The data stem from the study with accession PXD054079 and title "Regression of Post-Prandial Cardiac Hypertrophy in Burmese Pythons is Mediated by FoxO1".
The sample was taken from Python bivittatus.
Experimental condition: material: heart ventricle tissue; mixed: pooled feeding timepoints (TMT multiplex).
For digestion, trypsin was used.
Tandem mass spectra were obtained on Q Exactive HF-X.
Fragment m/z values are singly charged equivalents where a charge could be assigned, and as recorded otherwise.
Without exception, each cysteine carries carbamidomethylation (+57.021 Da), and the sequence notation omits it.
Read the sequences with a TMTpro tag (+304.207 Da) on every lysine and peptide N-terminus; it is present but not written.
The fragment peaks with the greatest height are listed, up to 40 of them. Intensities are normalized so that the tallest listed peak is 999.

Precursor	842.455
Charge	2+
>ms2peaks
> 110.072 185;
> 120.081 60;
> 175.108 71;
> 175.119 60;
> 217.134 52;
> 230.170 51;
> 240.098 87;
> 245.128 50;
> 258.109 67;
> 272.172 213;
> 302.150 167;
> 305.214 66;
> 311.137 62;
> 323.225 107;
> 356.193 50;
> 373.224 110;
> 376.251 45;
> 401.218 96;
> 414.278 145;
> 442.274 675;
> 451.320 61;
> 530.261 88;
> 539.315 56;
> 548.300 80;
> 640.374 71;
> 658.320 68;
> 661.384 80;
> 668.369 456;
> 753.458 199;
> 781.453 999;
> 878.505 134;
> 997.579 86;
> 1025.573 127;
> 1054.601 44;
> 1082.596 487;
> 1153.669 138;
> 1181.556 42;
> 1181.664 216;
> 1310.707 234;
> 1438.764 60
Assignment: HPELPFGVEQAGV, probability 0.99
PTMs: only the fixed ones
Bonds covered: 10 of 12
Protein's organism: Python bivittatus
Residues the ladder does not order: P2-E3, G12-V13
Explained peaks: 110.072 (Imm-H), 120.081 (Imm-F), 175.108 (y2), 217.134 (internal PF-CO), 240.098 (internal EQ-H2O), 245.128 (internal PF), 258.109 (internal EQ), 302.150 (internal PFG), 305.214 (cleaved tag), 356.193 (y4-H2O), 401.218 (internal PFGV), 414.278 (a1), 442.274 (b1), 530.261 (internal PFGVE), 640.374 (a3), 658.320 (internal PFGVEQ), 668.369 (b3), 753.458 (a4), 781.453 (b4), 878.505 (b5), 997.579 (a6), 1025.573 (b6), 1054.601 (a7), 1082.596 (b7), 1153.669 (a8), 1181.664 (b8), 1310.707 (b9), 1438.764 (b10)